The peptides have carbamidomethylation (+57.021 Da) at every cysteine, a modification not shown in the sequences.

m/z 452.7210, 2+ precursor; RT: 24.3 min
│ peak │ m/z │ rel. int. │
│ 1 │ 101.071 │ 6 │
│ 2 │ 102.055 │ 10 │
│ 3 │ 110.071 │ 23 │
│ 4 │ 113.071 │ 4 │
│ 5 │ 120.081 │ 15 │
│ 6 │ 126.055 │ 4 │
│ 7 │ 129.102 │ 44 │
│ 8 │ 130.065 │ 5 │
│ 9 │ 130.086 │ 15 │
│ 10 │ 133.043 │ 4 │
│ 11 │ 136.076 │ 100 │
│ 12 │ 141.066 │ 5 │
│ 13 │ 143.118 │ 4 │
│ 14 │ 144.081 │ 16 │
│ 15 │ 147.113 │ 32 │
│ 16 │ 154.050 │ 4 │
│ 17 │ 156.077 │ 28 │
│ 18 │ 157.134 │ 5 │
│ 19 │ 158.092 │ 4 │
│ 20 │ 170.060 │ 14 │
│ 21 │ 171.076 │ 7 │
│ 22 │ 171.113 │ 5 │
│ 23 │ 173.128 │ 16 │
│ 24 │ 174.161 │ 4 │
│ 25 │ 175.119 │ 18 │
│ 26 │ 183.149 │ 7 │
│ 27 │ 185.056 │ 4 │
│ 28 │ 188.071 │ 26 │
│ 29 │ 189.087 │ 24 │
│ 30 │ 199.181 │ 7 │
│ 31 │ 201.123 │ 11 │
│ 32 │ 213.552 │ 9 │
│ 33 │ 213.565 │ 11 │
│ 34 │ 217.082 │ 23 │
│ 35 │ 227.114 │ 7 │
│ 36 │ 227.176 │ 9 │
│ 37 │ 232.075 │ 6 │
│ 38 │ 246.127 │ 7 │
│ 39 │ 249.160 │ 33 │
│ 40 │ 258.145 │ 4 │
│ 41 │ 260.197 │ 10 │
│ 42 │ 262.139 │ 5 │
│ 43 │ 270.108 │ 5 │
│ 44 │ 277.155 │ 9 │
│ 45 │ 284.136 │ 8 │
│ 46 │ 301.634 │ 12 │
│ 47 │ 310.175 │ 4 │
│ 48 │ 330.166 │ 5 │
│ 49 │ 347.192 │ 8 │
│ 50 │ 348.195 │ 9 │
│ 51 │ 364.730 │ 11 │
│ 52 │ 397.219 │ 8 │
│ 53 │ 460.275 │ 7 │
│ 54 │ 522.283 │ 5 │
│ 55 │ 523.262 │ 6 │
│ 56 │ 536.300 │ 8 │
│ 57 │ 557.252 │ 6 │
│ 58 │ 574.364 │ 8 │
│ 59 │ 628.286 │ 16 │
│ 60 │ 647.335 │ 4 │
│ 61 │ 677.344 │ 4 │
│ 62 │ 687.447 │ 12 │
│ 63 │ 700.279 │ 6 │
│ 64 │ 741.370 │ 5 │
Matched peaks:
mz,ion
156.08,y1
227.11,y2
284.14,y3
397.22,y4
557.25,y5
628.29,y6
741.37,y7
277.16,b2
348.20,b3
249.16,a2
110.07,imm H
133.04,imm C(cam)
136.08,imm Y
Likeliest peptide: YLACLGAH
ID confidence: secure
Modifications: only the fixed ones
Chemical formula: C40H61N11O11S
Calculated monoisotopic mass: 903.4273 Da
Explained intensity: 34%
Residues whose order the peaks leave open: none

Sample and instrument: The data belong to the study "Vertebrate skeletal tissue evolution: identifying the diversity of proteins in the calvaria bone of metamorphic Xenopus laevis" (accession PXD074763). The sample was sourced from Xenopus laevis. Recorded for this sample: material: calvaria bone (frontoparietal); time: stage NF60 (metamorphic tadpole). Proteolysis was carried out with trypsin. Acquired on Q Exactive HF-X with HCD.